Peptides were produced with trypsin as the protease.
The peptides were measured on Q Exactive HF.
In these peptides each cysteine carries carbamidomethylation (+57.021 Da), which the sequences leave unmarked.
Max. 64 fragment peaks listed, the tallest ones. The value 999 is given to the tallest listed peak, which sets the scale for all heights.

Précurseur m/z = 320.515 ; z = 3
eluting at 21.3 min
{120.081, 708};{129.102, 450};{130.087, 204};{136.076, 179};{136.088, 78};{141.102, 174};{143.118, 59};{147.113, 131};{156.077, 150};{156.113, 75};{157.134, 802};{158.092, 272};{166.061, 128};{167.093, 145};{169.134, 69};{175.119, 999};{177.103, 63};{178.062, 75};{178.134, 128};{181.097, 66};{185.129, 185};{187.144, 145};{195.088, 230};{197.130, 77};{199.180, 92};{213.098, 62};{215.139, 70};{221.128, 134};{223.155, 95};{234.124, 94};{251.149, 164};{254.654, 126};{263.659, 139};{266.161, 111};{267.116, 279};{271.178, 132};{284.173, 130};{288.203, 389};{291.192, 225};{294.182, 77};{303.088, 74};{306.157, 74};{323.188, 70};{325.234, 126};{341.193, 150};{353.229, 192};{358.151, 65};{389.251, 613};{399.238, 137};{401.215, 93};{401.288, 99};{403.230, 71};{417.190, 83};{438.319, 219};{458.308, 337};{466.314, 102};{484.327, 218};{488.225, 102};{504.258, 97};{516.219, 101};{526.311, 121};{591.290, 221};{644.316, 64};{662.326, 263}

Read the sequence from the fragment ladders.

The precursor is at m/z 320.515, its charge is 3+, and its neutral mass is 958.523 Da.

y ladder, starting at 19.018 for water plus a proton, read from the C-terminus:
y1 147.113: +128.095 = K
y2 284.173: +137.060 = H
y3 341.193: +57.020 = G
y4 504.258: +163.065 = Y
y5 591.290: +87.032 = S
y6 662.326: +71.036 = A
Step from the final y ion to the whole peptide (MH+): 297.20 = residues left unassigned

What the steps support is <297.20>ASYGHK; they leave the rest open.

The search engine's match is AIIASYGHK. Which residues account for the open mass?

AII weighs 297.205, for the gap of 297.20.
The peptide's calculated mass is 958.524 Da.

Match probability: 99%
Explained peaks:
mz,ion
129.102,y1-H2O
130.087,y1-NH3
136.076,imm. Y
147.113,y1
157.134,a2
185.129,b2
266.161,y2-H2O
284.173,y2
341.193,y3
358.151,int YGH
504.258,y4
591.290,y5
644.316,y6-H2O
662.326,y6